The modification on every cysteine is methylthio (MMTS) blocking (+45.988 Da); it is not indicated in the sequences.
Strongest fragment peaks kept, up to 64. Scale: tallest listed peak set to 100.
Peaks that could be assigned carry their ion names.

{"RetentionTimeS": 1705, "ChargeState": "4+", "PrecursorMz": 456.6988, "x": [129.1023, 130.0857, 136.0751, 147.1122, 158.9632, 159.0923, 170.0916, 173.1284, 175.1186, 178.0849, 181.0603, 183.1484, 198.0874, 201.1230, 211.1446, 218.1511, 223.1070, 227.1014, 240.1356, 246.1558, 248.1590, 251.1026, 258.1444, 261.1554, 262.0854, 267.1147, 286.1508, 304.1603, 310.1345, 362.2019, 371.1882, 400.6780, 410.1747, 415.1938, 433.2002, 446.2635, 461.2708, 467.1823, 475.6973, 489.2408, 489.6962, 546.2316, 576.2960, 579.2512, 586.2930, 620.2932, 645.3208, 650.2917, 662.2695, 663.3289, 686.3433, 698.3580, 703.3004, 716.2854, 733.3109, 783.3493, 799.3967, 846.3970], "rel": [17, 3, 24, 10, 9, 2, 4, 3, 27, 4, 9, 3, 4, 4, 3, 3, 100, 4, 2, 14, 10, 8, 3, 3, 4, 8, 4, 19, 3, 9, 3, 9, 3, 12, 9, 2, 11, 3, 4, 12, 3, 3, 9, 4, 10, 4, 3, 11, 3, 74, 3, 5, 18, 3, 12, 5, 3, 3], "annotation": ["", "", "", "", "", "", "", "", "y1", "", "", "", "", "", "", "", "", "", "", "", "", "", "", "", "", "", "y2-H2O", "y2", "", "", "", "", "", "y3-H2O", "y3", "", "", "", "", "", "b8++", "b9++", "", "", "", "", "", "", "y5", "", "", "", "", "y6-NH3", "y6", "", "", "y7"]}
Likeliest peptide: MNHEQNSHIANDEER, fairly high, 90%
Modifications: none | Elemental formula: C71H110N26O29S | Monoisotopic mass: 1822.7653 Da | Intensity explained: 17% | Cleavages seen: 6 of 14 | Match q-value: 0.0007 | Species: Saccharomyces cerevisiae | Observed mass: 1822.766 Da | Order not shown by the fragments: M1-H8, N11-D12

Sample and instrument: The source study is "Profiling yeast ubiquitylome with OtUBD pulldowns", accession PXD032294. Species: Saccharomyces cerevisiae. Enzyme used for proteolysis: trypsin. The mass spectrometer used for acquisition was Q Exactive.